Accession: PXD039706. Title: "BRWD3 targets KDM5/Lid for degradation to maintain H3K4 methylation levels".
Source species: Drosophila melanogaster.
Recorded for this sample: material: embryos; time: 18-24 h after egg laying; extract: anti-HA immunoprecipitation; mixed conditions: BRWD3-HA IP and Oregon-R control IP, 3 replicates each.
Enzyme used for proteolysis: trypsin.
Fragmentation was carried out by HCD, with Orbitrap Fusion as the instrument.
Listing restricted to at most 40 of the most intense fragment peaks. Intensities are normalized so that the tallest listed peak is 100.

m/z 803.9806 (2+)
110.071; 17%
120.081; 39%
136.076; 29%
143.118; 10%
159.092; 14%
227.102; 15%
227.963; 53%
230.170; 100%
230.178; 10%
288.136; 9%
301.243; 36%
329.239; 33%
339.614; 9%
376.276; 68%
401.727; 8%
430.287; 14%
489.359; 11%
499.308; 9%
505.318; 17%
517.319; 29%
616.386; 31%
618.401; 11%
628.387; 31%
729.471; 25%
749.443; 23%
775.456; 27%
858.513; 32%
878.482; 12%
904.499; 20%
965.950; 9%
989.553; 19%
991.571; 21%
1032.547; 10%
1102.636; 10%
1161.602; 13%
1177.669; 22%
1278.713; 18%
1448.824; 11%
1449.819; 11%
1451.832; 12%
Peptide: [+229.1629]-VTSVLEMLEK[+229.1629], near certain
Bond coverage: 9 of 9; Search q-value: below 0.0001; From protein: Probable dimethyladenosine transferase (CG11837, Q9VAQ5); Residues: 237-246; Protein's organism: Drosophila melanogaster; Observed mass: 1605.947 Da
Peak identities:
110.071; 17% (unknown)
120.081; 39% (unknown)
136.076; 29% (unknown)
143.118; 10% (unknown)
159.092; 14% (unknown)
227.102; 15% (unknown)
227.963; 53% (unknown)
230.170; 100% (cleaved tag)
230.178; 10% (unknown)
288.136; 9% (unknown)
301.243; 36% (a1)
329.239; 33% (b1)
339.614; 9% (unknown)
376.276; 68% (y1)
401.727; 8% (unknown)
430.287; 14% (b2)
489.359; 11% (unknown)
499.308; 9% (b3-H2O)
505.318; 17% (y2)
517.319; 29% (b3)
616.386; 31% (b4)
618.401; 11% (y3)
628.387; 31% (unknown)
729.471; 25% (b5)
749.443; 23% (y4)
775.456; 27% (unknown)
858.513; 32% (b6)
878.482; 12% (y5)
904.499; 20% (unknown)
965.950; 9% (unknown)
989.553; 19% (b7)
991.571; 21% (y6)
1032.547; 10% (unknown)
1102.636; 10% (b8)
1161.602; 13% (unknown)
1177.669; 22% (y8)
1278.713; 18% (y9)
1448.824; 11% (unknown)
1449.819; 11% (unknown)
1451.832; 12% (unknown)